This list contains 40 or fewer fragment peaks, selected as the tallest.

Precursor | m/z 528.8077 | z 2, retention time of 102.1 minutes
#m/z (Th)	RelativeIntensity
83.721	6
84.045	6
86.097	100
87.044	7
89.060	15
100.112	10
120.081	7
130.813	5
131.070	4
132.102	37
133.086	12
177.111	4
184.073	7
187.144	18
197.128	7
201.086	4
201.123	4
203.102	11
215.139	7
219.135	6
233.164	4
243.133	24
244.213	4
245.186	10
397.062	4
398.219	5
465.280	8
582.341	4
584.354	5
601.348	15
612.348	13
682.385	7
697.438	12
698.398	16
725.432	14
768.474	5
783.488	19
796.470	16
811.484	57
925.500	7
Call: TLLHFLAEL (0.99)
Modified residues: none; Chemical formula: C51H81N11O13; Monoisotopic mass: 1055.6015 Da; Explained intensity: 55%; Bond coverage: 6 of 8; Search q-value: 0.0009; Source protein: Protein diaphanous homolog 1 (DIAPH1, O60610); Position in protein: 1018-1026; Residues the ladder does not order: T1-L2, L3-H4
Peak identities:
ion	m/z
immonium E-H2O	84.045
immonium L/I	86.097
immonium F	120.081
y_1	132.102
a_2	187.144
b_2-H2O	197.128
internal AE	201.086
b_2	215.139
y_2-H2O	243.133
internal LHF	398.219
b_4	465.280
a_5	584.354
b_5	612.348
a_6	697.438
b_6	725.432
a_7	768.474
b_7	796.470

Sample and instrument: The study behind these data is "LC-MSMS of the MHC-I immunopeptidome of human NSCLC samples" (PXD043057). The biological source of the sample is Homo sapiens. The sample: material: lung tumor tissue; clinical group: non-small cell lung carcinoma; extract: MHC class I immunoprecipitation (W6/32), eluted peptides. No enzymatic digestion preceded the measurement of these peptides. Instrument used: orbitrap.